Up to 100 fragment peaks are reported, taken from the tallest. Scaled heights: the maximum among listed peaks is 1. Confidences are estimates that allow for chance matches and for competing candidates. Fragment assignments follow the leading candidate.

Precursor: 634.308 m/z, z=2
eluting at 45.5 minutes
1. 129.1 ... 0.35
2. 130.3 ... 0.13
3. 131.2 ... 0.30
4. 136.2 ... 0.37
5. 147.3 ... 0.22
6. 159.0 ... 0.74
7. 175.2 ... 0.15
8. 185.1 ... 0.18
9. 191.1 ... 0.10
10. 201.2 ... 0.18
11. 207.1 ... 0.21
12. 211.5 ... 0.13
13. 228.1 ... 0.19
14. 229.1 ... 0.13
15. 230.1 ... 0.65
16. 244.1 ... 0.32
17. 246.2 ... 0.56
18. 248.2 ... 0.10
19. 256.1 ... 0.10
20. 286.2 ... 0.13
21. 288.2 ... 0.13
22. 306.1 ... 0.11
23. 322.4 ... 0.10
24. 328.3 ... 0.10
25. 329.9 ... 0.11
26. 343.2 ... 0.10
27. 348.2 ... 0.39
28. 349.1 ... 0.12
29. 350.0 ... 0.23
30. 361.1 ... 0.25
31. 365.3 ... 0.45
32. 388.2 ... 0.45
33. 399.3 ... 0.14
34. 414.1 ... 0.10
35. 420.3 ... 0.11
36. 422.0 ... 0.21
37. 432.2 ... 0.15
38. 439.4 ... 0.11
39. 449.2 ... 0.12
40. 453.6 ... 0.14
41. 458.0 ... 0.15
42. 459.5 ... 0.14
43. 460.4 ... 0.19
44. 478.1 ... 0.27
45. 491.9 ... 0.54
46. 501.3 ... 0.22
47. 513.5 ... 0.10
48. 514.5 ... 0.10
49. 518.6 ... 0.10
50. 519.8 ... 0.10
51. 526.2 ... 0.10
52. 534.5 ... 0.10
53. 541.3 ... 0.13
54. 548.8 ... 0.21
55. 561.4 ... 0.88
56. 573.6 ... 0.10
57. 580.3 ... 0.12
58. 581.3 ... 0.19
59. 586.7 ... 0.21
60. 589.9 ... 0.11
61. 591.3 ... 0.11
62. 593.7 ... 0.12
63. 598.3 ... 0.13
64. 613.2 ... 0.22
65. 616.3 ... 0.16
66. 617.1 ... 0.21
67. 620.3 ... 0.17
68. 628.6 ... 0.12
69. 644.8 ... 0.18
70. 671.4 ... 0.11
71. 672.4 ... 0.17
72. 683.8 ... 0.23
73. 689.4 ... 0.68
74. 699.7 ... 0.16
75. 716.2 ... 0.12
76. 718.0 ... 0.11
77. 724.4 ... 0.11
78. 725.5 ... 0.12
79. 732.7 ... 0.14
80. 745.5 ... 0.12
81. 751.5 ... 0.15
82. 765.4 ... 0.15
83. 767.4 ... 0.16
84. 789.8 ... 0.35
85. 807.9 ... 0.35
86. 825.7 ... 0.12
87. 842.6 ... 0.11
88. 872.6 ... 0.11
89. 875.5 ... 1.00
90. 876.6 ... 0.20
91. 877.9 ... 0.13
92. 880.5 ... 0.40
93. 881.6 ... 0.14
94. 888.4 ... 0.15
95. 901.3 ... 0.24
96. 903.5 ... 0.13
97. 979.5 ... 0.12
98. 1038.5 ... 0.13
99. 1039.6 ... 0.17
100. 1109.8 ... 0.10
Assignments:
ion	m/z
y1	175.2
y2	246.2
y3	361.1
y4	460.4
y5	561.4
y6	689.4
y7	875.5
y8	1038.5
b3	230.1
y2-H2O	228.1
y3-H2O	343.2
y6-H2O	671.4
y6-NH3	672.4
a2	131.2
imm(Y)	136.2
y7 isotope	876.6
Best match: SAAYWQTVDAR (99%)
Explained intensity: 28% | Backbone bonds with an ion: 8 of 10

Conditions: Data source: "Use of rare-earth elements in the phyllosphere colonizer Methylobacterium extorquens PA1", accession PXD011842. This one is from Methylorubrum extorquens PA1. Sample details: strain: PA1; material: bacterial cells. The protease here was trypsin. Instrument: Orbitrap Fusion (fragmentation by HCD). Low-resolution MS/MS; allow 0.5 m/z on fragment masses.